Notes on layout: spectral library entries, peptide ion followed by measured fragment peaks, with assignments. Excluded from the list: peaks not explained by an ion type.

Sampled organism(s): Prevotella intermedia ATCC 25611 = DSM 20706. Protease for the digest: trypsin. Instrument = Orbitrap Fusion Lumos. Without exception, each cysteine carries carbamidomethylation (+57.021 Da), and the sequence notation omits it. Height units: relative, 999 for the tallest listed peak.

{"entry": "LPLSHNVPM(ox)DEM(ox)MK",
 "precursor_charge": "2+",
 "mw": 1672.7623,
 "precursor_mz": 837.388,
 "peak_mz": [110.071,129.102,147.113,183.149,211.144,278.153,298.176,306.218,339.141,361.191,548.320,549.278,554.232,648.347,662.362,733.437,743.419,761.430,805.390,805.892,849.348,913.346,948.413,1062.458,1126.459],
 "abundance": [162,157,170,288,475,198,139,133,141,196,136,142,210,360,324,225,138,810,433,646,999,490,144,217,136],
 "annotation": ["immonium H","y1-H2O","y1","a2","b2","y2","int(PLS)","b3-H2O","int(SHN)","y3-CH4SO","b5","int(PLSHN)","y4","int(PLSHNV)","b6","a7","b7-H2O","b7","precursor-CH4SO++","precursor-CH4SO++ isotope","y7-CH4SO","y7","y8-CH4SO","y9-CH4SO","y9"]}
Match probability: 95%
Not ruled out: LPLSHNVPM(ox)DEMM(ox)K [5%]

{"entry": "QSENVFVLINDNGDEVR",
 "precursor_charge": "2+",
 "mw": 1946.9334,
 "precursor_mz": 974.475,
 "peak_mz": [175.119,198.087,199.072,216.098,244.093,247.145,274.188,327.130,331.125,345.141,403.231,430.194,441.173,442.158,459.185,540.242,541.226,558.253,575.279,687.311,688.297,689.321,804.351,901.365,918.392,965.469,1031.475,1127.536,1144.560,1243.627,1373.673,1390.696,1489.764,1603.805],
 "abundance": [154,94,74,84,105,56,185,85,89,68,249,97,155,243,110,159,571,91,71,82,132,508,106,91,554,68,573,77,999,546,66,886,115,82],
 "annotation": ["y1","b2-H2O","b2-NH3","b2","int(EN)","int(VF)","y2","b3-H2O","int(SEN)","b3","y3","int(SENV)","b4-H2O","b4-NH3","b4","b5-H2O","b5-NH3","b5","y5","b6-H2O","b6-NH3","y6","y7","y8-NH3","y8","precursor-H2O++","y9","y10-NH3","y10","y11","b12","y12","y13","y14"]}
Match probability: 99%